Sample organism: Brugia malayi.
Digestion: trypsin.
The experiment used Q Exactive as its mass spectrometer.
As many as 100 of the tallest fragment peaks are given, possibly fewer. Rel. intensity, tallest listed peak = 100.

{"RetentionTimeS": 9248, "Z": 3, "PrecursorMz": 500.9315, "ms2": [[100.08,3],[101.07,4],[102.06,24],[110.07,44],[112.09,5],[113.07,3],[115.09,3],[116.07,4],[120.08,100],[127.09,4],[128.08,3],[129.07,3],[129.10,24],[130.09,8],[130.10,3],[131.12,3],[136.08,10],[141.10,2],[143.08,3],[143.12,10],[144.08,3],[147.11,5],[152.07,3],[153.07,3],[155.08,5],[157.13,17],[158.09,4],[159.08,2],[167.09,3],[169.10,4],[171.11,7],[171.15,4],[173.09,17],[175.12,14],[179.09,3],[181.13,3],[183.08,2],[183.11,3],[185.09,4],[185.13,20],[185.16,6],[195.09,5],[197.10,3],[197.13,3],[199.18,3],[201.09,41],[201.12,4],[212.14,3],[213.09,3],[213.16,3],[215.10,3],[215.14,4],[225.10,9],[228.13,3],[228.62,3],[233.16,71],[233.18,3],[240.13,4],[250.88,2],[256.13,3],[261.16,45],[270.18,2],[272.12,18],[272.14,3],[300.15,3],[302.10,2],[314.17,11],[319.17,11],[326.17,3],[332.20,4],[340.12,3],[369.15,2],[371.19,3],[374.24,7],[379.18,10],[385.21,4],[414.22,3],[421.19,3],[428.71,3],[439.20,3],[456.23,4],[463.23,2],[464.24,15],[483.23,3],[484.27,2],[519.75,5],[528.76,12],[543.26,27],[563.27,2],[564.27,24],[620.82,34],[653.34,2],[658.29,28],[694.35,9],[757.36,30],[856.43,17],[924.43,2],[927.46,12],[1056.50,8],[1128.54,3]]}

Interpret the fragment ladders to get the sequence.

Precursor: m/z 500.9315; charge: 3+; neutral mass: 1499.773 Da.

Here is the y series, read from the C-terminus and starting from water plus a proton (19.018):
y1 175.12: +156.10 = R
y3 319.17: +144.05 = a gap that may be G + S (this step gives no order)
y4 456.23: +137.06 = H
y5 543.26: +87.03 = S
y6 658.29: +115.03 = D
y7 757.36: +99.07 = V
y8 856.43: +99.07 = V
y9 927.46: +71.03 = A
y10 1056.50: +129.04 = E
Difference between MH+ and the last y ion: 444.28 = an unresolved gap

Starting from a proton (1.007), the b series reads from the N-terminus:
b2 261.16: +260.15 = a gap that may be F + L/I (this step gives no order)
b3 374.24: +113.08 = L/I

Across the two ladders, b 374.24 to the complement of y 1056.50: 71.05 = A

Partial sequence: {260.15}LAEAVVDSH{144.05}R. Mass does not tell L from I, so L stands for either.

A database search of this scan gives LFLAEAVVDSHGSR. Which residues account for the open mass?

LF weighs 260.152, for the gap of 260.15.
GS weighs 144.053, for the gap of 144.05.
Whole peptide: calculated 1499.773 Da, measured 1499.773.

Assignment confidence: confident, 99%
Peak assignments:
| m/z | ion |
|---|---|
| 102.06 | immonium E |
| 110.07 | immonium H |
| 112.09 | immonium R-NH3 |
| 120.08 | immonium F |
| 143.12 | internal AV-CO |
| 157.13 | internal LA-CO |
| 158.09 | y1-NH3 |
| 167.09 | internal HG-CO |
| 171.11 | internal AV |
| 173.09 | internal AE-CO |
| 175.12 | y1 |
| 183.08 | internal AE-H2O |
| 185.13 | internal LA |
| 195.09 | internal HG |
| 197.10 | internal SH-CO |
| 201.09 | internal AE |
| 215.10 | internal VD |
| 225.10 | internal SH |
| 228.62 | y4^2+ |
| 233.16 | a2 |
| 261.16 | b2 |
| 270.18 | internal AVV |
| 272.12 | internal AEA |
| 272.14 | y5^2+ |
| 300.15 | internal EAV |
| 314.17 | internal LAE |
| 319.17 | y3 |
| 332.20 | internal FLA |
| 340.12 | internal DSH |
| 369.15 | internal SHGS |
| 371.19 | internal AEAV |
| 374.24 | b3 |
| 379.18 | y7^2+ |
| 385.21 | internal LAEA |
| 414.22 | y12^3+ |
| 428.71 | y8^2+ |
| 439.20 | y4-NH3 |
| 456.23 | y4 |
| 463.23 | y13^3+ |
| 464.24 | y9^2+ |
| 519.75 | y10-H2O^2+ |
| 528.76 | y10^2+ |
| 543.26 | y5 |
| 564.27 | y11^2+ |
| 620.82 | y12^2+ |
| 658.29 | y6 |
| 694.35 | y13^2+ |
| 757.36 | y7 |
| 856.43 | y8 |
| 927.46 | y9 |
| 1056.50 | y10 |